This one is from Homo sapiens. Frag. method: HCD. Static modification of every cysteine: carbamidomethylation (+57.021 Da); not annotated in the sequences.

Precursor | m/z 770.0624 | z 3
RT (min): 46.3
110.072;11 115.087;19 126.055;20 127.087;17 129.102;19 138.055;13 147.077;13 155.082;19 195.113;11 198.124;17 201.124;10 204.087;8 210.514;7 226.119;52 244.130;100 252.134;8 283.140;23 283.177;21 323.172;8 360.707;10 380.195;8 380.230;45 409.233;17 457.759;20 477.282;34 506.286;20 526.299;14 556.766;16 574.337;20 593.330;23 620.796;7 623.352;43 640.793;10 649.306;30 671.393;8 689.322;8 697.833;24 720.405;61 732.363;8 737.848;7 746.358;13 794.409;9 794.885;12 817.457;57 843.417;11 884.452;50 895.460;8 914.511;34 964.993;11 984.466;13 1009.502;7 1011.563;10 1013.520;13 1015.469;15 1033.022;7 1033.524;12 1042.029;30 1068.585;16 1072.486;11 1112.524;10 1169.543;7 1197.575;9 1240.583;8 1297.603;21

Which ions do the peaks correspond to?
147.077 y1, 244.130 y2, 526.299 y5, 623.352 y6, 720.405 y7, 360.707 y7 2+, 817.457 y8, 409.233 y8 2+, 914.511 y9, 457.759 y9 2+, 1011.563 y10, 506.286 y10 2+, 1068.585 y11, 964.993 y19 2+, 1013.520 y20 2+, 1042.029 y21 2+, 226.119 b2, 283.140 b3, 380.195 b4, 984.466 b10, 1112.524 b11, 556.766 b11 2+, 1240.583 b12, 620.796 b12 2+, 1297.603 b13, 649.306 b13 2+, 697.833 b14 2+, 746.358 b15 2+, 794.885 b16 2+, 843.417 b17 2+, 1033.022 b21 2+, 1033.524 y21-NH3 2+, 640.793 b13-NH3 2+, 689.322 b14-NH3 2+, 737.848 b15-NH3 2+, 198.124 a2, 127.087 internal GP-CO, 155.082 internal GP, 195.113 internal PP, 252.134 internal GPP, 283.177 internal PGK, 323.172 internal PPQ, 380.230 internal PPGK, 477.282 internal PPPGK, 574.337 internal PPPPGK, 110.072 imm(H)

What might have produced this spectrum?
PQGPPQQGGHQQGPPPPPPGKPQ
Conf.: firm, 99%

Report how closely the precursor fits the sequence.
Calc. m/z 770.0576, error +6.3 ppm.